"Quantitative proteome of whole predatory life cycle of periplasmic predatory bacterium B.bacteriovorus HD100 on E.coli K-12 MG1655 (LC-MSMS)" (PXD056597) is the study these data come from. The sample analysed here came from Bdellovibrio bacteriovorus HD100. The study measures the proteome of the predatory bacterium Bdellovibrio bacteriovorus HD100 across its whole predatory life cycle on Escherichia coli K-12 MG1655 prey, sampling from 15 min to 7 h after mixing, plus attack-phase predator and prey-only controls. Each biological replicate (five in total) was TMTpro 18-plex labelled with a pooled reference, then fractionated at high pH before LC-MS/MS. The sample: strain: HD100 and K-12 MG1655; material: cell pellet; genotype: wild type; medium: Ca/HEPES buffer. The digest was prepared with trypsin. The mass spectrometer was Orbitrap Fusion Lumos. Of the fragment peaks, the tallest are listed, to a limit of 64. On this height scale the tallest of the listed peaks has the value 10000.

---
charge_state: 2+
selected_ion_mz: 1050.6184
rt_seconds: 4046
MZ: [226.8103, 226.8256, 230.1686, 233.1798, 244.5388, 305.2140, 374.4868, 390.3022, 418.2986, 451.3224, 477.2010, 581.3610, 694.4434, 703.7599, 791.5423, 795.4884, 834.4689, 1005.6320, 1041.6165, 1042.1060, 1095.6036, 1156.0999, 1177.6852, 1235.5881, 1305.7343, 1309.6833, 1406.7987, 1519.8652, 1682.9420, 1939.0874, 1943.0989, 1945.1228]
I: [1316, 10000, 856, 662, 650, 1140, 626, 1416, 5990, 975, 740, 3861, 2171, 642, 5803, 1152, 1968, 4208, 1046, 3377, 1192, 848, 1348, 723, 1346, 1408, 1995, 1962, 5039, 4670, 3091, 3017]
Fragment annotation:
y1: 451.3224
y4: 791.5423
y6: 1005.6320
y8: 1177.6852
y9: 1305.7343
y10: 1406.7987
y11: 1519.8652
y12: 1682.9420
b1: 418.2986
b2: 581.3610
b3: 694.4434
b4: 795.4884
b7: 1095.6036
b9: 1309.6833
a1: 390.3022
precursor-H2O^2: 1041.6165
precursor-NH3^2: 1042.1060
cleaved tag: 305.2140
Peptide: (tmtpro)-IYLTQGDVDAIRK(tmtpro)
Reliability: very strong
Formula: C82[13C]14H160N20[15N]4O27
Precursor error: -0.6 ppm
Bond coverage: 8 of 12
Source protein: Tail-specific protease (prc, Q6MP94)
Species: Bdellovibrio bacteriovorus
Stretches of unproven order: G6-D7, V8-D9, A10-R12